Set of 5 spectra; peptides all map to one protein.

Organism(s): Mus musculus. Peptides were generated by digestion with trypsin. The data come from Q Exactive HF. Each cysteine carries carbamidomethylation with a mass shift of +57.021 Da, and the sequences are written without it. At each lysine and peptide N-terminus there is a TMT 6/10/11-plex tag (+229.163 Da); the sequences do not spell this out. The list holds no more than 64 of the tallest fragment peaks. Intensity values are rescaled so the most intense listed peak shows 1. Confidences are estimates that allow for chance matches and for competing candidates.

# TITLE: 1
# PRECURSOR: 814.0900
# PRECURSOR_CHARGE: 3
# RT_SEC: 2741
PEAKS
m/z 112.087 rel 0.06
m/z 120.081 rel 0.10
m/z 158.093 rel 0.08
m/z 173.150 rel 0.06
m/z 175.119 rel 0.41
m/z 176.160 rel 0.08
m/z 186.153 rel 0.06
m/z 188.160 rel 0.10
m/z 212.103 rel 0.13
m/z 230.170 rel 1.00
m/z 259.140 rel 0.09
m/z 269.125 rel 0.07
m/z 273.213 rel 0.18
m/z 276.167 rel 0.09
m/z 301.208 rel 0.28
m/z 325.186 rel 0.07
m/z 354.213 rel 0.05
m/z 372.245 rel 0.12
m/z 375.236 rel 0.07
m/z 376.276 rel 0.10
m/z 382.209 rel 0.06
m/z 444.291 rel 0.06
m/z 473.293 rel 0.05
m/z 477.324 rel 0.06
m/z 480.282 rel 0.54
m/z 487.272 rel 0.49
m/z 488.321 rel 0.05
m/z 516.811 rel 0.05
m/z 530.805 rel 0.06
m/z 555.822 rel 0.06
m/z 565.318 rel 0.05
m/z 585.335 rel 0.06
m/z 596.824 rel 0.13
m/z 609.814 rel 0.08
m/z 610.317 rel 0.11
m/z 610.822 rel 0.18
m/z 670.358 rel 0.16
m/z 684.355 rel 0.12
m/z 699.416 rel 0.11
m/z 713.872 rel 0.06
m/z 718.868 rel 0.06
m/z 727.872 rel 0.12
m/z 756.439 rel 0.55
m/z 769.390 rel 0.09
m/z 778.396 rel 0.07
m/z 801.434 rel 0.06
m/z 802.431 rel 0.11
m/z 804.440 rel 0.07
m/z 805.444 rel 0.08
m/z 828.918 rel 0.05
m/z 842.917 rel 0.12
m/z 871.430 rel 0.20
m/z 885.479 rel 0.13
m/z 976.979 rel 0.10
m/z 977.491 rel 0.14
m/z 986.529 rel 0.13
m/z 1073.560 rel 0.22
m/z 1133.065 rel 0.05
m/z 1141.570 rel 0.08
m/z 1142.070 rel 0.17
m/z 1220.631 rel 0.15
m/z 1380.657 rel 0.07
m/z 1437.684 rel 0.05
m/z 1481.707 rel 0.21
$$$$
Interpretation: AADKDTCFSTEGPNLVTR 0.99
Matched peaks:
- Imm-R-17, 112.087
- Imm-F, 120.081
- y1-17, 158.093
- y1, 175.119
- internal PN, 212.103
- cleaved tag, 230.170
- y2-17, 259.140
- internal GPN, 269.125
- a1, 273.213
- y2, 276.167
- b1, 301.208
- internal PNL, 325.186
- b2, 372.245
- y3, 375.236
- internal GPNL, 382.209
- internal DK, 473.293
- b5^2+, 480.282
- b3, 487.272
- y4, 488.321
- b6^2+, 530.805
- y5-17, 585.335
- b7^2+, 610.822
- b8^2+, 684.355
- y6, 699.416
- b9-18^2+, 718.868
- b9^2+, 727.872
- y7, 756.439
- b10-18^2+, 769.390
- b10^2+, 778.396
- b11^2+, 842.917
- b12^2+, 871.430
- y8, 885.479
- b14^2+, 976.979
- y15^2+, 977.491
- y9, 986.529
- y10, 1073.560
- b7, 1220.631
- y12, 1380.657
- y13, 1481.707

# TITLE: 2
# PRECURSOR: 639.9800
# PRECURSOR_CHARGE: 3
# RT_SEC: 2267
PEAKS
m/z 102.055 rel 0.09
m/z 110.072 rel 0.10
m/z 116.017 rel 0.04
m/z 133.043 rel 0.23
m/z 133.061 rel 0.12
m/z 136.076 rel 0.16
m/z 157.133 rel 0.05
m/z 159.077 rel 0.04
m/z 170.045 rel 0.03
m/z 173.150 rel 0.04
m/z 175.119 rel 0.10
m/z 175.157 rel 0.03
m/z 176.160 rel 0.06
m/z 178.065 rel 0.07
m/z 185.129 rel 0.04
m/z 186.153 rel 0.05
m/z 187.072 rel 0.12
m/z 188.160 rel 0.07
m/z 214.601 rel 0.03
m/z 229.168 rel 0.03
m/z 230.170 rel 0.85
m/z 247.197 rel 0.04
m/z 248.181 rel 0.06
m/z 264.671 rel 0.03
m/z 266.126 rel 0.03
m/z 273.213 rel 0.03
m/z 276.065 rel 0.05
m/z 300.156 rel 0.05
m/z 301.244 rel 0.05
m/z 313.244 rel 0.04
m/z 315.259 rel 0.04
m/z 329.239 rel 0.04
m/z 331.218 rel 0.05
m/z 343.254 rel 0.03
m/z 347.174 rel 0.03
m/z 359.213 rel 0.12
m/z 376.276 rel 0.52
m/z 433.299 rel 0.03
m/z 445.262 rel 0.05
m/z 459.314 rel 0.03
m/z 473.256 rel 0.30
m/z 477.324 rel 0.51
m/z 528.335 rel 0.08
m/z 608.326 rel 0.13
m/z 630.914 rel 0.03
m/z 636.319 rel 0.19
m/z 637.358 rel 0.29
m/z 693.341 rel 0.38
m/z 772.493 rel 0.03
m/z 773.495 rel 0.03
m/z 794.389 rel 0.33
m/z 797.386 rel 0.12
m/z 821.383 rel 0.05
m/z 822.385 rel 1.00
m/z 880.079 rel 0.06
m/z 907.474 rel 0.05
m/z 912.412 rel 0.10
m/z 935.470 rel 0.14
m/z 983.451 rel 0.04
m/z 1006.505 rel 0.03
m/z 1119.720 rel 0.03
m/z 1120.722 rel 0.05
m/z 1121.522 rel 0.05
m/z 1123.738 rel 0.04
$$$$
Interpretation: ENYGELADCCTK 0.99
Matched peaks:
- Imm-E, 102.055
- Imm-C(cam), 133.043
- Imm-Y, 136.076
- internal LA-28, 157.133
- internal GE-28, 159.077
- internal LA, 185.129
- internal GE, 187.072
- cleaved tag, 230.170
- internal DC, 276.065
- internal GEL, 300.156
- a1, 331.218
- b1, 359.213
- y1, 376.276
- a2, 445.262
- y2-18, 459.314
- b2, 473.256
- y2, 477.324
- a3, 608.326
- b3, 636.319
- y3, 637.358
- b4, 693.341
- a5, 794.389
- y4, 797.386
- b5, 822.385
- a6, 907.474
- y5, 912.412
- b6, 935.470
- y6, 983.451
- b7, 1006.505

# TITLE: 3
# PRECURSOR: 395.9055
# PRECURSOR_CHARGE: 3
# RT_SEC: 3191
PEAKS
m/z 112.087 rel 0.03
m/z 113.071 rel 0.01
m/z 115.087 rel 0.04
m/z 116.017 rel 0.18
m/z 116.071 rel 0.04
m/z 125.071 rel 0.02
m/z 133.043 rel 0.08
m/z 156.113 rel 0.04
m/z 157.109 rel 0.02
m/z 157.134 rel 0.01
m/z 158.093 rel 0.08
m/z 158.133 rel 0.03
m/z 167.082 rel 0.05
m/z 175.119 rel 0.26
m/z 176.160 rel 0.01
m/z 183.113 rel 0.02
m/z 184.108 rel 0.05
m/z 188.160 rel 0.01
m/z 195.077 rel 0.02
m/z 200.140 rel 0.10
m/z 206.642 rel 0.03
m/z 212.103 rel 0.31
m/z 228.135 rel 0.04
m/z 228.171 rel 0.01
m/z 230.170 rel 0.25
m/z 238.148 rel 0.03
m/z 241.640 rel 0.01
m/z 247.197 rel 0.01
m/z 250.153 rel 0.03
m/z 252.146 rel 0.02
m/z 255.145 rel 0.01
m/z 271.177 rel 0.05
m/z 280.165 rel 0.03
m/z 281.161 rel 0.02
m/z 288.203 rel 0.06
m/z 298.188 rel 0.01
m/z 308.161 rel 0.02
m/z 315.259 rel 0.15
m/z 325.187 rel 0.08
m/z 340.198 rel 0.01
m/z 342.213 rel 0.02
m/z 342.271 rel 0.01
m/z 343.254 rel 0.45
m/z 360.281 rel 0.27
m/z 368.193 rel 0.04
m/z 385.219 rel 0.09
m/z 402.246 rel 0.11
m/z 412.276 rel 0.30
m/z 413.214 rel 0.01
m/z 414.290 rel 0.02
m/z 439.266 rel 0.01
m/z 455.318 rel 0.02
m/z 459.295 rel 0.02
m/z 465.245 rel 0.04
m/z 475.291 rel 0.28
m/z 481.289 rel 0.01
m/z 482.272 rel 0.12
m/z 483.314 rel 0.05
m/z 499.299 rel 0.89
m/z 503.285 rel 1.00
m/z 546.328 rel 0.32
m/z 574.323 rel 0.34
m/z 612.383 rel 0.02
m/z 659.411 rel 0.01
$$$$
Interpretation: LCAIPNLR 0.99
Matched peaks:
- Imm-R-17, 112.087
- Imm-C(cam), 133.043
- y1-18, 157.109
- y1-17, 158.093
- y1, 175.119
- internal PN-28, 184.108
- internal NL-28, 200.140
- internal PN, 212.103
- internal NL, 228.135
- cleaved tag, 230.170
- y4-17^2+, 241.640
- y4^2+, 250.153
- y2-17, 271.177
- y2, 288.203
- a1, 315.259
- internal IPN, 325.187
- y6^2+, 342.213
- b1, 343.254
- y3-17, 385.219
- y3, 402.246
- a2, 475.291
- y4-18, 481.289
- y4-17, 482.272
- y4, 499.299
- b2, 503.285
- a3, 546.328
- b3, 574.323
- y5, 612.383

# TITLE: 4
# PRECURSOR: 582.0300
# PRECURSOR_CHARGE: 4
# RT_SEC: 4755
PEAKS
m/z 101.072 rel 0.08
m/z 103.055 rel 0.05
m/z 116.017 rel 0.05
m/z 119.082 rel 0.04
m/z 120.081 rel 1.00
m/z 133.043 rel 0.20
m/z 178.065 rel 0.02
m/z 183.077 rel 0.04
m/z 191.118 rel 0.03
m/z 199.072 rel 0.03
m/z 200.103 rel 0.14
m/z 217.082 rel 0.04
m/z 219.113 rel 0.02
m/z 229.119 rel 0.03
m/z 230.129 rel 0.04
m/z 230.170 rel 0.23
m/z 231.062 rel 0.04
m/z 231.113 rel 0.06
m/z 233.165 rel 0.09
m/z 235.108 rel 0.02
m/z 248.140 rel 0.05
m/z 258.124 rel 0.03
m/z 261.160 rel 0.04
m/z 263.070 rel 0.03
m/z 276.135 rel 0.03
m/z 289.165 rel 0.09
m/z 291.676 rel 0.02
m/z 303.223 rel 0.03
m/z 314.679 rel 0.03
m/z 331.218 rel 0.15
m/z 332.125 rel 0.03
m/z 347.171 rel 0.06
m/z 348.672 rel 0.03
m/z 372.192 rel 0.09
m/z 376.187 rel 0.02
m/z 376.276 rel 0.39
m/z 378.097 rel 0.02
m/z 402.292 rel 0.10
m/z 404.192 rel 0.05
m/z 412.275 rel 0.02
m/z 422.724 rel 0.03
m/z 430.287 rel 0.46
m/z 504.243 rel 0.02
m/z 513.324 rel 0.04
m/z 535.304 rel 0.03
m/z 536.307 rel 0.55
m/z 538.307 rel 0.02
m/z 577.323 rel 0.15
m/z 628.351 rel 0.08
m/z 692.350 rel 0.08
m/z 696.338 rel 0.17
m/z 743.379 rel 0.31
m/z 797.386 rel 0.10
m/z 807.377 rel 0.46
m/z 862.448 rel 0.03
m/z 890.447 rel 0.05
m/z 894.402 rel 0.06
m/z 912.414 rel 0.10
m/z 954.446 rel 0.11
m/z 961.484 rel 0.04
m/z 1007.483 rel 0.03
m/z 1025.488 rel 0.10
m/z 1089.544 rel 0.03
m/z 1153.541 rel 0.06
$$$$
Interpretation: TVM(+15.99)DDFAQFLDTCCK 0.99
Matched peaks:
- Imm-Q, 101.072
- Imm-F, 120.081
- Imm-C(cam), 133.043
- internal FA-28, 191.118
- internal DT-18, 199.072
- internal AQ, 200.103
- internal DT, 217.082
- internal FA, 219.113
- internal LD, 229.119
- cleaved tag, 230.170
- internal DD, 231.062
- internal FL-28, 233.165
- internal QF-28, 248.140
- internal FL, 261.160
- internal M(+15.99)D, 263.070
- internal QF, 276.135
- a1, 303.223
- b1, 331.218
- internal FAQ, 347.171
- y3^2+, 348.672
- internal FLD, 376.187
- y1, 376.276
- internal M(+15.99)DD, 378.097
- a2, 402.292
- b2-18, 412.275
- b2, 430.287
- y6-18^2+, 504.243
- b3-64, 513.324
- y2, 536.307
- b3, 577.323
- b4-64, 628.351
- b4, 692.350
- y3, 696.338
- b5-64, 743.379
- y4, 797.386
- b5, 807.377
- b6-64, 890.447
- y5-18, 894.402
- y5, 912.414
- b6, 954.446
- b7-64, 961.484
- b7, 1025.488
- b8-64, 1089.544
- b8, 1153.541

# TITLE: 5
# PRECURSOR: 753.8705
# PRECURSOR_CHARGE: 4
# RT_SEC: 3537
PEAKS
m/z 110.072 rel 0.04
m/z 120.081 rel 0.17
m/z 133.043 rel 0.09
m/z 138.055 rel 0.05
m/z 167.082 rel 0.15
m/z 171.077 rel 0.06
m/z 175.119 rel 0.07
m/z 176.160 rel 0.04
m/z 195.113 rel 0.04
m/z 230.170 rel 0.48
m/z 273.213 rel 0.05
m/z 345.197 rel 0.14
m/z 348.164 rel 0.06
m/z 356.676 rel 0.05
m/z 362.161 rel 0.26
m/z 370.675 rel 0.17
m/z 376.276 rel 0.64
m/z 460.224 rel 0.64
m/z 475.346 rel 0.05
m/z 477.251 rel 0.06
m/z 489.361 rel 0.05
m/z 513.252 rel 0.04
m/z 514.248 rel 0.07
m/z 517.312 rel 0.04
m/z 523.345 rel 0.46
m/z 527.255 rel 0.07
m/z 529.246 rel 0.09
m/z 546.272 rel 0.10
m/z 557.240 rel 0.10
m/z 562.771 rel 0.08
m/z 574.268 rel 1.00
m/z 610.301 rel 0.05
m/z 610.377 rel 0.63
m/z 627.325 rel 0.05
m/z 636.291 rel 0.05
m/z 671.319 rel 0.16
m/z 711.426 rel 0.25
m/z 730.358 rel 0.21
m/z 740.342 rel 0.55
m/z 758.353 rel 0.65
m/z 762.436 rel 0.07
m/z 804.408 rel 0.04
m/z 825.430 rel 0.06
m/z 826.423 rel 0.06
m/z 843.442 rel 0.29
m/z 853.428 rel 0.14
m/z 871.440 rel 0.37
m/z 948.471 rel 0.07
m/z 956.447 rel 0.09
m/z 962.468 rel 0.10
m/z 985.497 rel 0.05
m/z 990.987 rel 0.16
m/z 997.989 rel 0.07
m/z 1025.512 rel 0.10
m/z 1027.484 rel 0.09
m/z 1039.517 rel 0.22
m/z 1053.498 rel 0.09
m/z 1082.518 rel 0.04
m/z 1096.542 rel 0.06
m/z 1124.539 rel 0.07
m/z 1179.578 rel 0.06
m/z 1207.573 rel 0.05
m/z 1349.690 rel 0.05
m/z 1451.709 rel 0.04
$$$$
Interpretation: DDNPSLPPFERPEAEAM(+15.99)CTSFK 0.99
Matched peaks:
- Imm-F, 120.081
- Imm-C(cam), 133.043
- internal PP, 195.113
- cleaved tag, 230.170
- b1, 345.197
- y1, 376.276
- b2, 460.224
- y2, 523.345
- a3, 546.272
- b3-17, 557.240
- b3, 574.268
- y3, 610.377
- internal PPFER, 627.325
- b4, 671.319
- y4, 711.426
- a5, 730.358
- b5-18, 740.342
- b5, 758.353
- a6, 843.442
- b6-18, 853.428
- b6, 871.440
- b15^2+, 962.468
- b16^2+, 997.989
- y11-64, 1451.709

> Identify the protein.
Albumin (Alb, P07724).

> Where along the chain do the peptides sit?
LCAIPNLR (98-105), ENYGELADCCTK (106-117), DDNPSLPPFERPEAEAMCTSFK (131-152), TVMDDFAQFLDTCCK (570-584), AADKDTCFSTEGPNLVTR (585-602).

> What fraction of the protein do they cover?
75/608 residues (12%).